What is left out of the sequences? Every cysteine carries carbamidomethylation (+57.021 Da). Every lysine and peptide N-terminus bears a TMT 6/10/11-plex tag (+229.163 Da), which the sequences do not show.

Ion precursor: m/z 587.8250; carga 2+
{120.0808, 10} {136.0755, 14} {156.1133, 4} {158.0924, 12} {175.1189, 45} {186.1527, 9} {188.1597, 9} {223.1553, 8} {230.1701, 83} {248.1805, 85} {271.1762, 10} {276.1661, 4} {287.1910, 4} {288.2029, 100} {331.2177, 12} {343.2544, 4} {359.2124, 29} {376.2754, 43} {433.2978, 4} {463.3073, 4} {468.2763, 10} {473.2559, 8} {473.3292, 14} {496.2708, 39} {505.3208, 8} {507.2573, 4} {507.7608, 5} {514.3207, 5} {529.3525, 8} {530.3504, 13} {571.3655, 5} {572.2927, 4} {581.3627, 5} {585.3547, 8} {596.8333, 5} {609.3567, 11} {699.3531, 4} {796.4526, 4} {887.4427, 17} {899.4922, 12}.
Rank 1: EHIYDLR (good, 90%)
Error: +0.8 ppm; Share of listed intensity explained: 57%; Bond coverage: 5 of 6; Neutral mass: 1173.635 Da; Residues the ladder does not order: Y4-D5
Fragment matches: immonium Y at 136.0755, y1-NH3 at 158.0924, y1 at 175.1189, whole tag at 230.1701, y2-NH3 at 271.1762, y2 at 288.2029, a1 at 331.2177, b1 at 359.2124, a2 at 468.2763, b2 at 496.2708, a3 at 581.3627, b3 at 609.3567, b5 at 887.4427

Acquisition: Sample species: Homo sapiens. Recorded for this sample: material: lung tissue; clinical group: never-smoker lung adenocarcinoma without EGFR or ALK alteration; extract: tryptic peptides, high-pH reversed-phase fraction, global proteome; fraction: 2. Proteins were cut into peptides with trypsin. The mass spectrometer used was Q Exactive, with HCD as the fragmentation method.